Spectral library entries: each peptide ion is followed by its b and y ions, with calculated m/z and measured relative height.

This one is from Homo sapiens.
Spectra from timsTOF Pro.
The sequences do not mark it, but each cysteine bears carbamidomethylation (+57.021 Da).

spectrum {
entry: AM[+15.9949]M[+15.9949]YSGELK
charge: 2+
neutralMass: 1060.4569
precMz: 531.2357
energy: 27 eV
        mz  Intensity assignment
   990.427       0.14         y8
   843.392       1.00         y7
   802.275       0.23         b7
   696.356       0.41         y6
   616.211       0.47         b5
   533.293       0.63         y5
   529.179       0.23         b4
   446.261       0.24         y4
   366.115       0.22         b3
   260.197       0.30         y2
   219.080       0.56         b2
}

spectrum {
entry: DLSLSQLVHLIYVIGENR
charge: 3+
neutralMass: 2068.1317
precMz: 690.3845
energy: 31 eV
        mz  Intensity assignment
  1219.704       0.33        b11
  1076.610       0.14         y9
   993.536       0.43         b9
   963.526       0.27         y8
   921.018       0.94      y16^2
   877.502       0.65      y15^2
   856.477       0.05         b8
   850.442       0.05         y7
   820.960       1.00      y14^2
   777.444       0.19      y13^2
   713.414       0.47      y12^2
   687.378       0.32         y6
   656.872       0.64      y11^2
   610.356       0.30      b11^2
   588.310       0.30         y5
   553.814       0.79      b10^2
   475.226       0.85         y4
   418.204       0.49         y3
   316.150       0.39         b3
   289.162       0.63         y2
}

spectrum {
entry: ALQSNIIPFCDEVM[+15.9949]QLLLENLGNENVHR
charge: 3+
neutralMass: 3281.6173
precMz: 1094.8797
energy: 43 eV
        mz  Intensity assignment
  1328.646       0.25      y22^2
  1272.104       0.36      y21^2
   825.396       0.29         y7
   740.430       0.85         b7
   647.829       0.72      y11^2
   627.346       1.00         b6
   525.289       0.50         y4
   514.262       0.33         b5
   400.219       0.51         b4
}

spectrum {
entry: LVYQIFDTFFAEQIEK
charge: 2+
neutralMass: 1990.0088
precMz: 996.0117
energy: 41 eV
        mz  Intensity assignment
  1474.725       0.17        b12
  1374.658       0.22        y11
  1345.683       0.16        b11
  1227.589       0.38        y10
  1112.562       0.16         y9
  1011.515       0.30         y8
   980.509       0.18         b8
   879.461       0.43         b7
   864.446       0.42         y7
   764.434       0.21         b6
   717.378       0.22         y6
   646.341       0.52         y5
   617.366       0.90         b5
   517.298       0.26         y4
   504.282       1.00         b4
   389.239       0.33         y3
   376.223       0.43         b3
   276.155       0.28         y2
   213.160       0.24         b2
}

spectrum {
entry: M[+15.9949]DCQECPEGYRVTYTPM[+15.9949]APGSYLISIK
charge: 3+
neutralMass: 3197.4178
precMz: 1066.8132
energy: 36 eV
        mz  Intensity assignment
  1292.692       0.39        y12
  1286.412       0.29        b10
  1111.437       0.44      b18^2
   977.567       0.16         y9
   953.874       1.00      b15^2
   840.232       0.41         b6
   821.818       0.42      b13^2
   680.201       0.42         b5
   646.850       0.92      y12^2
   598.323       0.44      y11^2
   551.159       0.50         b4
   423.100       0.18         b3
   263.070       0.49         b2
   260.197       0.28         y2
}

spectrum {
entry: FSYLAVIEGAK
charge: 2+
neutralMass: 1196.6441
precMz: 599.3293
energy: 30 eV
        mz  Intensity assignment
  1051.546       0.58        b10
  1050.583       0.17        y10
   963.551       0.45         y9
   800.488       1.00         y8
   687.404       0.62         y7
   616.366       0.58         y6
   582.292       0.37         b5
   517.298       0.39         y5
   511.255       0.62         b4
   404.214       0.60         y4
   398.171       0.55         b3
   275.171       0.35         y3
   235.108       0.37         b2
}

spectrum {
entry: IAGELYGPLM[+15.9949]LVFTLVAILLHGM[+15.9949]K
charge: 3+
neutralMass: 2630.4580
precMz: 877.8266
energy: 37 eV
        mz  Intensity assignment
  1211.718       0.46        y11
  1131.144       0.53      y20^2
  1110.670       0.97        y10
  1074.602       0.69      y19^2
  1061.534       0.57        b10
   997.586       0.60         y9
   993.070       0.99      y18^2
   964.559       0.72      y17^2
   916.033       0.96      y16^2
   898.518       0.53         y8
   827.481       0.97         y7
   801.414       0.72         b8
   714.397       0.58         y6
   704.361       0.93         b7
   647.340       0.51         b6
   488.229       0.19         y4
   484.277       0.45         b5
   371.193       1.00         b4
   351.170       0.73         y3
}

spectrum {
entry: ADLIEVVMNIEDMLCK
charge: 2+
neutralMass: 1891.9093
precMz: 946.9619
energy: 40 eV
        mz  Intensity assignment
  1480.684       0.45        y12
  1252.573       0.32        y10
  1098.586       1.00        b10
  1022.465       0.50         y8
   985.502       0.53         b9
   908.422       0.31         y7
   740.419       0.54         b7
   666.295       0.56         y5
   641.350       0.56         b6
   542.282       0.73         b5
}

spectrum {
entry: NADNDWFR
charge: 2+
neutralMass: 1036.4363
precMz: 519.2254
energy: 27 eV
        mz  Intensity assignment
   923.401       0.29         y7
   852.363       0.69         y6
   737.337       0.34         y5
   623.294       0.59         y4
   508.267       1.00         y3
   322.187       0.56         y2
}

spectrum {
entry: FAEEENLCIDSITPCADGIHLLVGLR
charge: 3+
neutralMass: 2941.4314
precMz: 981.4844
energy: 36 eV
        mz  Intensity assignment
  1420.773       0.11        y13
  1055.543       0.27      y19^2
   975.527       0.28      y18^2
   918.985       0.48      y17^2
   861.472       0.27      y16^2
   833.368       0.42         b7
   807.520       0.29         y7
   761.414       0.23      y14^2
   720.284       0.28         b6
   710.890       1.00      y13^2
   670.461       0.38         y6
   606.241       0.26         b5
   557.377       0.29         y5
   477.198       0.52         b4
   348.155       0.40         b3
}

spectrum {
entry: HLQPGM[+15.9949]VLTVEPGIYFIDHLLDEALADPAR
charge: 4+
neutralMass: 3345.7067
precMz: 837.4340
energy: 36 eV
        mz  Intensity assignment
  1228.129       0.32      y22^2
  1221.630       0.32        b11
  1183.632       0.24        y11
  1177.605       0.41      y21^2
  1128.071       0.56      y20^2
  1092.587       0.13        b10
  1070.548       0.12        y10
  1063.549       0.33      y19^2
   993.519       0.20         b9
   957.464       0.19         y9
   929.970       0.23      y16^2
   892.471       0.25         b8
   848.439       0.27      y15^2
   842.437       0.28         y8
   826.429       0.32      b15^2
   779.387       0.23         b7
   718.362       0.27      y13^2
   713.394       0.26         y7
   680.318       0.34         b6
   642.357       0.41         y6
   611.318       0.23      b11^2
   533.283       0.08         b5
   529.273       0.42         y5
   497.263       1.00       b9^2
   446.739       0.60       b8^2
   390.197       0.37       b7^2
   379.209       0.21         b3
   343.209       0.43         y3
   340.663       0.99       b6^2
   251.150       0.67         b2
}

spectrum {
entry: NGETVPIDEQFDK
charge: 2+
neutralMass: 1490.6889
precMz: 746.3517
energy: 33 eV
        mz  Intensity assignment
  1191.589       0.17        y10
  1090.542       0.22         y9
   991.473       1.00         y8
   955.437       0.13         b9
   894.420       0.16         y7
   781.336       0.07         y6
   711.367       0.08         b7
   666.309       0.16         y5
   598.283       0.09         b6
   537.267       0.15         y4
   501.230       0.26         b5
   409.208       0.20         y3
   402.162       0.22         b4
   301.114       0.20         b3
   262.140       0.12         y2
}

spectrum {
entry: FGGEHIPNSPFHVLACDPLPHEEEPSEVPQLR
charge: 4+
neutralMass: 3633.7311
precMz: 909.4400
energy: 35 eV
        mz  Intensity assignment
  1226.600       0.49      y21^2
  1183.553       0.27        b11
  1108.536       0.31      y19^2
  1051.994       0.05      y18^2
  1045.002       0.27      b19^2
  1036.485       0.29        b10
  1016.476       0.53      y17^2
   939.933       0.52      b17^2
   939.432       0.11         b9
   925.510       0.38         y8
   882.420       0.23      b16^2
   878.947       0.86      y15^2
   852.400       0.27         b8
   828.457       0.42         y7
   802.404       0.53      b15^2
   773.878       0.68      y13^2
   766.886       0.56      b14^2
   738.357       0.29         b7
   725.352       0.55      y12^2
   710.344       0.46      b13^2
   660.810       0.48      b12^2
   656.823       1.00      y11^2
   641.304       0.46         b6
   612.383       0.10         y5
   528.220       0.58         b5
   513.314       0.29         y4
   463.259       0.34       y8^2
}